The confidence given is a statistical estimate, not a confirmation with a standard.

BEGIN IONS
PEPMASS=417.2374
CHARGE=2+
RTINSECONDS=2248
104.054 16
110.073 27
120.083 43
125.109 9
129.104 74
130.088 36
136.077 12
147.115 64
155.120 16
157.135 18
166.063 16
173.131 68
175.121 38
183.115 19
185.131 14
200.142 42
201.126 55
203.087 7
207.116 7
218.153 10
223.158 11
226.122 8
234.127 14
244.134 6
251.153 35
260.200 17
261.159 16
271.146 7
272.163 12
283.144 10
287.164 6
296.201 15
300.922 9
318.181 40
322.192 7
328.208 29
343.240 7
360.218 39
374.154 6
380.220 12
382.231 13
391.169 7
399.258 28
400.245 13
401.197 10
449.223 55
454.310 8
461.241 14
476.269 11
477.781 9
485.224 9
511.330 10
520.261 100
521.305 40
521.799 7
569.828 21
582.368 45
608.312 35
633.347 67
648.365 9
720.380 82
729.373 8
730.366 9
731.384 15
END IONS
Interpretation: LSIAMGNK
Assignment confidence: confident
PTMs: none
Formula: C35H64N10O11S
Monoisotopic mass: 832.4477 Da
Precursor mass error: +15.1 ppm
Cleavages seen: 7 of 7
From protein: Carboxymuconolactone decarboxylase family protein (RAK27_09100, A0AAW9JTF1)
Residues: 137-144
Residues the ladder does not order: none
Marked peaks:
y1: 147.115
y2: 261.159
y3: 318.181
y4: 449.223
y5: 520.261
y6: 633.347
y7: 720.380
b2: 201.126
y1-H2O: 129.104
y1-NH3: 130.088
y2-NH3: 244.134
b2-H2O: 183.115
b3-H2O: 296.201
a2: 173.131
int IA-CO: 157.135
int IA: 185.131
int AM: 203.087
int SIA: 272.163
int AMGN: 374.154
Imm-M: 104.054

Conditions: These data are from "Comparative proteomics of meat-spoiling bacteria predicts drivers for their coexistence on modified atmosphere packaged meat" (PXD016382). Conditions of this sample: material: bacterial cells; medium: meat simulation medium; time: exponential growth phase. Cleavage enzyme: trypsin. Instrument: Q Exactive HF-X; fragmentation: HCD.